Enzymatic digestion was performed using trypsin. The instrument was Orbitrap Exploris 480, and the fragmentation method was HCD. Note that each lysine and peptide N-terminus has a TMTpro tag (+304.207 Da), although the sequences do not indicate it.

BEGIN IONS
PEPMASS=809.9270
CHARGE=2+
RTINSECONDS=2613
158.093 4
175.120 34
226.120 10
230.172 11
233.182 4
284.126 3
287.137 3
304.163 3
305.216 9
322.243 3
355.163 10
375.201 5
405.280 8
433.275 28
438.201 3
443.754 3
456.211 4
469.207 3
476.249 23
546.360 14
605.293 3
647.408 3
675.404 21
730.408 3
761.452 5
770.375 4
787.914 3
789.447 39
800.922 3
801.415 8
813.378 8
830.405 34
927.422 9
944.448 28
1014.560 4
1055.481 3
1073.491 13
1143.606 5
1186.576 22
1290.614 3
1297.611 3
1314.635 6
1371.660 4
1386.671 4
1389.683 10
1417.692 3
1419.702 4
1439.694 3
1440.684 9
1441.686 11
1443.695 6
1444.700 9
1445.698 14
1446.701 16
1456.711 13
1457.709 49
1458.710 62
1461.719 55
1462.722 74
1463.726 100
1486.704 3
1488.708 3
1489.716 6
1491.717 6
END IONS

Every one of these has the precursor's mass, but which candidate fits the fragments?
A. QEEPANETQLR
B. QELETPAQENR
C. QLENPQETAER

The peptide is QLENPQETAER (C).

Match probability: 0.99
Explained peaks:
- b4, 789.45
- y1, 175.12
- y7, 830.41
- b1, 433.28
- y8, 944.45
- y4, 476.25
- y10, 1186.58
- b3, 675.40
- b2, 546.36
- y9, 1073.49
- int. PQE, 355.16
- y8-NH3, 927.42
- cleaved tag, 305.22
- a1, 405.28
- prec-NH3++, 801.42
- y7-NH3, 813.38
- b7, 1143.61
- y3, 375.20
- a4, 761.45
- b6, 1014.56
- y1-NH3, 158.09
- int. PQET, 456.21
- y2-NH3, 287.14
- a3, 647.41
- y2, 304.16
- prec-H2O++, 800.92
- y9-H2O, 1055.48
- y5, 605.29
- int. ENPQ, 469.21